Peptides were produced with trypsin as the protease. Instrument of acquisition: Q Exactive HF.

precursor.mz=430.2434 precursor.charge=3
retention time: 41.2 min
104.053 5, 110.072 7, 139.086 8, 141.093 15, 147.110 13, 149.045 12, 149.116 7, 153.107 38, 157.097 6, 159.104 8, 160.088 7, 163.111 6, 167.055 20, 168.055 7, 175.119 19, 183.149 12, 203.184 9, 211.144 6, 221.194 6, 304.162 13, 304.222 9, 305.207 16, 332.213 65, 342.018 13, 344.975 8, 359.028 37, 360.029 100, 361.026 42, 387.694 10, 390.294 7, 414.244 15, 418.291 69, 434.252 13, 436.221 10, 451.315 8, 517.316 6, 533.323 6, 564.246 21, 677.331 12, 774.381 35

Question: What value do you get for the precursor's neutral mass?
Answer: In daltons, 1287.708, from (m/z − 1.00728) × 3.

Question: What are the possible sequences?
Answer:
- (+304.21)-LPPIMEER (very strong, 99%)

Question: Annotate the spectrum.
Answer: {"175.119": "y(1)", "304.162": "y(2)", "564.246": "y(4)", "677.331": "y(5)", "774.381": "y(6)", "387.694": "y(6) 2+", "436.221": "y(7) 2+", "104.053": "imm(M)"}

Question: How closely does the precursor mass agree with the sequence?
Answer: Error in ppm: -6.2 (calculated m/z 430.2461).